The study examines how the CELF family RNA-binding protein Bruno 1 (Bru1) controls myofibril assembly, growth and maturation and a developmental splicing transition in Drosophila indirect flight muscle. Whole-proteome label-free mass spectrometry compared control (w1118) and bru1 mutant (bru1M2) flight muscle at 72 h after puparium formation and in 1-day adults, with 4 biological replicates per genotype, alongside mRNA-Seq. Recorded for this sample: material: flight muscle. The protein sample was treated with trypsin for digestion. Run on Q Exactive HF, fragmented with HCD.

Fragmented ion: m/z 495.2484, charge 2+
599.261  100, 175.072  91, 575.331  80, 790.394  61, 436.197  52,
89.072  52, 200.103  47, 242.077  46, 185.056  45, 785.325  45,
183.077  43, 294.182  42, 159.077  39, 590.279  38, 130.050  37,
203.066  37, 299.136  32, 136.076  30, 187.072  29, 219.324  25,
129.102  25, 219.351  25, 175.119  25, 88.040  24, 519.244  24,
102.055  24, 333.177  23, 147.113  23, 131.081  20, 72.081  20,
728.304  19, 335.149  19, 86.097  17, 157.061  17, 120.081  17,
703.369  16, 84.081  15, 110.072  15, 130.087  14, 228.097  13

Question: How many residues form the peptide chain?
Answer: 10 amino acid residues.

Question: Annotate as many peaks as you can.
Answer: 790.394 y8, 200.103 b2, 183.077 b2-17, 590.279 y6, 129.102 y1-18, 519.244 y5, 102.055 immonium E, 333.177 y3, 147.113 y1, 86.097 immonium L/I, 703.369 y7, 84.081 immonium K-17, 130.087 y1-17

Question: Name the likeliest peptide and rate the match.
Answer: AQSLAGEGEK (prob. 99%)
Looks chimeric with: DSGEYTC[Carbamidomethyl]R/2 at m/z 494.20, with 175.119 y1, 203.066 b2, 335.149 y2, 436.197 y3, 599.261 y4, 728.304 y5, 785.325 y6